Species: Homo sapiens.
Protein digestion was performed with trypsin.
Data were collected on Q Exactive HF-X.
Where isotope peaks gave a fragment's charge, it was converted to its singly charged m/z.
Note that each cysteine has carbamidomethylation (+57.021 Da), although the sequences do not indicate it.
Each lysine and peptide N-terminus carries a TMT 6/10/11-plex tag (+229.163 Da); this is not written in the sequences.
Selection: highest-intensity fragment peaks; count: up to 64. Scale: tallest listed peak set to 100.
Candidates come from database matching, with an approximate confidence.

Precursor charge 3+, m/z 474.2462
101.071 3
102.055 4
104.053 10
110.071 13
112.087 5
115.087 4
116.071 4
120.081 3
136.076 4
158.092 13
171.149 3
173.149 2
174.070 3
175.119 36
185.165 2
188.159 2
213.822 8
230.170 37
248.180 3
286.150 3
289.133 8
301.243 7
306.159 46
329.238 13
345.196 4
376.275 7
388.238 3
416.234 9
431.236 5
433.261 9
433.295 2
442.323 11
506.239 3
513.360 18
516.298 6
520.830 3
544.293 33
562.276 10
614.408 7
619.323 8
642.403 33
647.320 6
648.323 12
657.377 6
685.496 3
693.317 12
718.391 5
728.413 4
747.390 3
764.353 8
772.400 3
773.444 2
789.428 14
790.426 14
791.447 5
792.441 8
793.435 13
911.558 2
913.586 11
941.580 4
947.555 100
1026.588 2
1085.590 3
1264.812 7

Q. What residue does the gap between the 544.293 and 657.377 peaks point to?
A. Gap: 113.084 | Match: leucine or isoleucine (L/I) | Residue mass: 113.084

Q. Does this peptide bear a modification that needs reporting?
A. None.

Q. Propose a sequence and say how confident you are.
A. DAQIAMMQQR - 99%

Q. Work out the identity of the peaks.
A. 175.119 [y1] | 431.236 [y3] | 562.276 [y4] | 693.317 [y5] | 764.353 [y6] | 345.196 [b1] | 416.234 [b2] | 544.293 [b3] | 657.377 [b4] | 728.413 [b5] | 158.092 [y1-17] | 286.150 [y2-17] | 388.238 [a2] | 516.298 [a3] | 101.071 [imm(Q)] | 104.053 [imm(M)] | 112.087 [imm(R-17)] | 230.170 [intact tag]

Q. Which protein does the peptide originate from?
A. Nuclear mitotic apparatus protein 1 (NUMA1, Q14980), residues 248 to 257.

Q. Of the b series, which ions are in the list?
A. b1, b2, b3, b4 and b5.

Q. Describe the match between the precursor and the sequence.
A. The calculated m/z comes out at 474.2461, for an error of +0.2 ppm.